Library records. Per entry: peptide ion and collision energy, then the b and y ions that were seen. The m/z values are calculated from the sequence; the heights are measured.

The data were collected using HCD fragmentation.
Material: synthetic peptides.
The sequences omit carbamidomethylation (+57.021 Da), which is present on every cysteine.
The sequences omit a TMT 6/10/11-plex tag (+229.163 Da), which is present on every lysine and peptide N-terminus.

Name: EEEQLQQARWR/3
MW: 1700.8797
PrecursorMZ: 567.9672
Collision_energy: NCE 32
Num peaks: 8
175.119 33 y(1)
543.302 33 y(8)(2+)
617.298 67 b(3)
671.352 67 b(9)(2+)
672.344 33 y(10)(2+)
745.357 100 b(4)
764.391 67 b(10)(2+)
858.441 33 b(5)

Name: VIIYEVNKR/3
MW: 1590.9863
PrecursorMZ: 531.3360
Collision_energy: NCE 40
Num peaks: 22
175.119 57 y(1)
266.692 6 y(2)(2+)
323.714 4 y(3)(2+)
329.239 74 b(1)
373.248 65 y(4)(2+)
437.769 3 y(5)(2+)
442.323 89 b(2)
519.301 14 y(6)(2+)
532.377 3 y(2)
555.407 100 b(3)
575.843 22 y(7)(2+)
632.385 54 y(8)(2+)
646.420 7 y(3)
709.445 16 b(8)(2+)
745.488 11 y(4)
847.513 48 b(5)
874.531 15 y(5)
946.581 7 b(6)
1037.594 43 y(6)
1060.624 5 b(7)
1150.678 26 y(7)
1263.762 17 y(8)

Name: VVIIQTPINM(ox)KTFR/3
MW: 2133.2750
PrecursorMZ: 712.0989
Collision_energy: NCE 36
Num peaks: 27
175.119 31 y(1)
322.187 7 y(2)
329.239 100 b(1)
390.750 9 y(4)(2+)
423.235 6 y(3)
428.307 68 b(2)
521.289 1 y(6)(2+)
541.391 99 b(3)
626.358 15 y(8)(2+)
654.475 71 b(4)
676.882 4 y(9)(2+)
740.911 7 y(10)(2+)
780.493 5 y(4)
782.534 45 b(5)
797.453 8 y(11)(2+)
853.995 9 y(12)(2+)
856.531 3 b(11)(2+)
883.581 43 b(6)
903.529 21 y(13)(2+)
980.589 22 b(13)(2+)
1041.571 5 y(6)
1093.718 3 b(8)
1154.655 6 y(7)
1251.708 15 y(8)
1352.756 6 y(9)
1480.814 5 y(10)
1593.898 3 y(11)

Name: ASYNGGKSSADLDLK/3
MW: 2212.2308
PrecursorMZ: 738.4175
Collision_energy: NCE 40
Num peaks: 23
301.207 32 b(1)
376.276 100 y(1)
388.239 29 b(2)
489.360 91 y(2)
551.303 10 b(3)
568.827 11 b(7)(2+)
604.387 17 y(3)
612.343 7 b(8)(2+)
655.859 8 b(9)(2+)
665.346 21 b(4)
691.377 7 b(10)(2+)
722.367 12 b(5)
748.891 52 b(11)(2+)
774.953 6 y(11)(2+)
779.389 10 b(6)
805.433 8 b(12)(2+)
832.498 16 y(5)
862.946 50 b(13)(2+)
903.535 7 y(6)
919.488 7 b(14)(2+)
957.023 10 y(14)(2+)
990.567 13 y(7)
1077.599 17 y(8)

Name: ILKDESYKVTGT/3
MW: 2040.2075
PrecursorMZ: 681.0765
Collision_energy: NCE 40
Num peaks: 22
120.066 2 y(1)
177.087 3 y(2)
278.135 3 y(3)
343.254 51 b(1)
407.302 11 b(3)(2+)
456.338 23 b(2)
464.815 100 b(4)(2+)
529.337 23 b(5)(2+)
572.853 19 b(6)(2+)
654.384 21 b(7)(2+)
734.461 15 y(5)
793.445 11 y(10)(2+)
833.013 9 b(8)(2+)
849.988 20 y(11)(2+)
897.524 9 y(6)
928.623 7 b(4)
984.556 15 y(7)
1057.666 5 b(5)
1113.599 19 y(8)
1144.698 7 b(6)
1228.626 6 y(9)
1307.761 4 b(7)

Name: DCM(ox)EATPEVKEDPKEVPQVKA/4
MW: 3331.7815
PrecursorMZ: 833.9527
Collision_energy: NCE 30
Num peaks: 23
345.197 3 b(1)
386.250 3 y(5)(2+)
447.313 3 y(2)
505.228 1 b(2)
546.381 2 y(3)
685.752 1 y(12)(3+)
718.775 6 y(13)(3+)
727.461 100 y(9)(2+)
771.493 16 y(5)
778.736 1 b(14)(3+)
781.306 1 b(4)
784.974 2 y(10)(2+)
794.140 9 y(15)(3+)
821.750 8 b(15)(3+)
827.823 2 y(16)(3+)
849.496 1 y(11)(2+)
851.502 3 y(17)(3+)
854.773 12 b(16)(3+)
870.561 2 y(6)
882.931 1 b(11)(2+)
940.445 29 b(12)(2+)
953.391 2 b(6)
1190.706 1 y(15)(2+)

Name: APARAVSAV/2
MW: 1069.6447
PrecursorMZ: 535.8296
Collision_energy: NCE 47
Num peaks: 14
118.086 16 y(1)
189.123 17 y(2)
276.155 5 y(3)
301.207 100 b(1)
313.203 40 b(4)(2+)
348.721 9 b(5)(2+)
398.260 11 b(2)
441.772 6 b(7)(2+)
469.297 37 b(3)
477.290 4 b(8)(2+)
602.362 4 y(6)
673.399 3 y(7)
770.452 36 y(8)
882.536 1 b(7)

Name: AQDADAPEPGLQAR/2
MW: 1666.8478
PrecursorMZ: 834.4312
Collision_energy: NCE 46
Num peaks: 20
175.119 60 y(1)
246.156 14 y(2)
301.207 56 b(1)
374.215 8 y(3)
429.266 26 b(2)
487.299 5 y(4)
544.293 80 b(3)
615.330 14 b(4)
641.373 92 y(6)
730.357 100 b(5)
770.416 3 y(7)
801.394 33 b(6)
867.468 11 y(8)
898.447 4 b(7)
938.505 40 y(9)
1027.489 8 b(8)
1053.532 2 y(10)
1124.569 6 y(11)
1181.564 1 b(10)
1239.596 1 y(12)

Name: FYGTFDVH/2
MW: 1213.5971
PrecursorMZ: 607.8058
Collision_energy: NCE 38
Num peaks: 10
156.077 100 y(1)
255.145 20 y(2)
370.172 3 y(3)
377.239 18 b(1)
540.302 10 b(2)
597.323 8 b(3)
698.371 18 b(4)
845.440 4 b(5)
960.466 69 b(6)
1059.535 4 b(7)

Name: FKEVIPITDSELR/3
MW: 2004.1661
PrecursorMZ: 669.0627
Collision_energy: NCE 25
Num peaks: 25
175.119 7 y(1)
288.203 31 y(2)
367.752 2 b(2)(2+)
377.239 2 b(1)
432.273 15 b(3)(2+)
465.748 10 y(8)(2+)
481.807 43 b(4)(2+)
504.278 27 y(4)
522.290 2 y(9)(2+)
538.349 100 b(5)(2+)
586.876 3 b(6)(2+)
643.418 10 b(7)(2+)
693.942 2 b(8)(2+)
720.352 7 y(6)
751.455 41 b(9)(2+)
794.971 5 b(10)(2+)
814.975 4 y(12)(2+)
833.436 3 y(7)
859.492 39 b(11)(2+)
916.034 5 b(12)(2+)
930.489 58 y(8)
962.608 4 b(4)
1043.573 8 y(9)
1075.692 10 b(5)
1142.642 4 y(10)

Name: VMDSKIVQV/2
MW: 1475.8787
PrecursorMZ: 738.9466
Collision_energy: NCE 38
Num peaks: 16
246.145 6 y(2)
329.239 63 b(1)
345.213 2 y(3)
460.279 20 b(2)
510.302 69 b(5)(2+)
566.844 100 b(6)(2+)
575.306 93 b(3)
616.378 88 b(7)(2+)
662.338 11 b(4)
680.407 60 b(8)(2+)
815.555 5 y(5)
902.587 32 y(6)
1017.614 8 y(7)
1019.596 6 b(5)
1132.680 6 b(6)
1148.655 19 y(8)

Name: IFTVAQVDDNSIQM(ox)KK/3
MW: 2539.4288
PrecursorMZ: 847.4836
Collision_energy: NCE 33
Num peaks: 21
343.254 100 b(1)
367.270 9 y(2)(2+)
376.276 45 y(1)
490.323 45 b(2)
504.817 9 y(4)(2+)
591.370 55 b(3)
604.875 18 y(6)(2+)
661.897 45 y(7)(2+)
690.439 64 b(4)
719.410 36 y(8)(2+)
733.534 18 y(2)
761.476 55 b(5)
889.534 45 b(6)
926.006 18 y(12)(2+)
975.540 9 y(13)(2+)
988.603 18 b(7)
1008.628 9 y(4)
1026.064 18 y(14)(2+)
1099.598 18 y(15)(2+)
1103.630 18 b(8)
1218.657 18 b(9)

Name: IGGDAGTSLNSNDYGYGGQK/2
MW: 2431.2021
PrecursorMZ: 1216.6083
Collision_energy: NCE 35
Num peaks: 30
343.254 34 b(1)
376.276 42 y(1)
400.276 14 b(2)
457.297 8 b(3)
504.334 12 y(2)
561.356 27 y(3)
572.324 100 b(4)
618.377 48 y(4)
643.361 16 b(5)
700.383 14 b(6)
781.441 20 y(5)
801.430 17 b(7)
838.462 42 y(6)
888.462 22 b(8)
1001.525 81 y(7)
1115.589 20 b(10)
1116.552 28 y(8)
1230.595 10 y(9)
1316.664 8 b(12)
1317.627 24 y(10)
1431.670 51 y(11)
1544.754 6 y(12)
1594.755 5 b(14)
1631.786 8 y(13)
1651.776 6 b(15)
1732.834 3 y(14)
1789.855 3 y(15)
1814.839 5 b(16)
1860.893 10 y(16)
1871.861 2 b(17)

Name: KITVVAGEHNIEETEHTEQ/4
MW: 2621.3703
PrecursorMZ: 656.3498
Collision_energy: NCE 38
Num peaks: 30
147.076 18 y(1)
276.119 2 y(2)
294.218 5 b(1)(2+)
350.760 4 b(2)(2+)
401.284 10 b(3)(2+)
450.818 22 b(4)(2+)
465.290 44 b(9)(3+)
500.352 29 b(5)(2+)
503.305 63 b(10)(3+)
514.226 8 y(4)
535.871 24 b(6)(2+)
540.999 8 b(11)(3+)
564.381 43 b(7)(2+)
584.014 13 b(12)(3+)
587.428 2 b(1)
627.028 8 b(13)(3+)
628.903 100 b(8)(2+)
660.710 4 b(14)(3+)
697.432 9 b(9)(2+)
703.725 3 b(15)(3+)
744.316 2 y(6)
754.453 7 b(10)(2+)
873.358 3 y(7)
875.517 2 b(12)(2+)
900.628 2 b(4)
999.697 2 b(5)
1002.401 5 y(8)
1055.083 1 b(15)(2+)
1115.485 2 y(9)
1256.798 4 b(8)